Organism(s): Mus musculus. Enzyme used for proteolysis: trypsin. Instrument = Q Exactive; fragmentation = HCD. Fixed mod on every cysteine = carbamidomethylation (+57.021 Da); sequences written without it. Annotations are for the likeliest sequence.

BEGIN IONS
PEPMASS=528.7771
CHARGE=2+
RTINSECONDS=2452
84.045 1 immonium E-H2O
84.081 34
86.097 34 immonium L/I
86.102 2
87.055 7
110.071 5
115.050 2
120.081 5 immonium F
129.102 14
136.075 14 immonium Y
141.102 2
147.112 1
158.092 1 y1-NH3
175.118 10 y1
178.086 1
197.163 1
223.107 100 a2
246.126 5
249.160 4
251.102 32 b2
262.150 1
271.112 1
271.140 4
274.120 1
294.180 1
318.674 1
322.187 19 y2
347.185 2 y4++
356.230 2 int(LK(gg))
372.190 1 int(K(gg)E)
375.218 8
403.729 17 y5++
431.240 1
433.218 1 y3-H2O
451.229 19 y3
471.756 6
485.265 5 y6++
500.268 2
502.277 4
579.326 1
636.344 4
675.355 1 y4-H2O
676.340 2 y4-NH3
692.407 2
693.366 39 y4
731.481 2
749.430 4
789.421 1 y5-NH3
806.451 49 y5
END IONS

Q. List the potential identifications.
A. SYLK(gg)EFR
How sure: 99%
Runners-up: none close

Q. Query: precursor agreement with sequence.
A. Theoretical m/z 528.7773; mass error -0.3 ppm.

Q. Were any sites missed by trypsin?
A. Missed cleavages: none.

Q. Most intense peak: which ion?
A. The signal at m/z 223.107 is annotated a2: the first 2 residues (SY), charge 1+, minus CO.